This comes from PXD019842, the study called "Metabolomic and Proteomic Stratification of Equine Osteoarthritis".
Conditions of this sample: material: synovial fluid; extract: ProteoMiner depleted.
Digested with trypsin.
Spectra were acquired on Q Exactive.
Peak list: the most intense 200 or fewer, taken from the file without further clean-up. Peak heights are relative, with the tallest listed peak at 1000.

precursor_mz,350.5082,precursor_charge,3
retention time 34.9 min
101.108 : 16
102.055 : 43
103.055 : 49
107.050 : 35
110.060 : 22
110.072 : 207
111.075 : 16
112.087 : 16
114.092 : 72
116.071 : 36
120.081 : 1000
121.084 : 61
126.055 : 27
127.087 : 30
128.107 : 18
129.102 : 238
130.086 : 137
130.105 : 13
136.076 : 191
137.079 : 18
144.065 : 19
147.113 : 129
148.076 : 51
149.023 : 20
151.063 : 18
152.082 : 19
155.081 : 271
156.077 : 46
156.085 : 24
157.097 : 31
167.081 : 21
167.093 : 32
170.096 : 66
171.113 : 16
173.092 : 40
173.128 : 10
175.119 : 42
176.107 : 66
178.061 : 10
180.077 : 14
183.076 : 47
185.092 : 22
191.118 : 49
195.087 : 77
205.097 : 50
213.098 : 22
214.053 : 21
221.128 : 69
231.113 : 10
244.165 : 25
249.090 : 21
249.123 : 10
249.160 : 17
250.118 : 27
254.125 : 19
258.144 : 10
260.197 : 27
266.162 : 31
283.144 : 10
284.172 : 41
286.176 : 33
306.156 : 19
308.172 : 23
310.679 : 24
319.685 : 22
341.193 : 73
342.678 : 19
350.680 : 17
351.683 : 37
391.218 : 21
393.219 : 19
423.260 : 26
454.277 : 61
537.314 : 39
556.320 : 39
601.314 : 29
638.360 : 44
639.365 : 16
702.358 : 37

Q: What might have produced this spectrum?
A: EAFTM(ox)IGHK - 0.99

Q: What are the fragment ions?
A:
y1 147.113
y2 284.172
y3 341.193
y4 454.277
y5 601.314
y6 702.358
y1-H2O 129.102
y1-NH3 130.086
y2-H2O 266.162
y5-CH4SO 537.314
y6-CH4SO 638.360
y6-H2O^2+ 342.678
b2-H2O 183.076
a1 102.055
a2 173.092
internal GH-CO 167.093
internal IG 171.113
internal GH 195.087
internal FT-CO 221.128
internal FT-H2O 231.113
internal TM(ox) 249.090
internal FT 249.123
internal IGH 308.172
imm(K) 101.108
imm(H) 110.072
imm(F) 120.081
imm(H) iso1 111.075
imm(F) iso1 121.084
y1-H2O iso1 130.105
y6-CH4SO iso1 639.365

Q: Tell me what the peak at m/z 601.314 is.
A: Peak at m/z 601.314, assigned y5: the last 5 residues (MIGHK), charge 1+.

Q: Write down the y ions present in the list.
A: y1, y2, y3, y4, y5 and y6.

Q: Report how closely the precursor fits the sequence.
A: Calculated m/z: 350.5077; error: +1.5 ppm.

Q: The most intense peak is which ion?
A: Peak m/z 120.081 -> imm(F): the immonium ion of phenylalanine.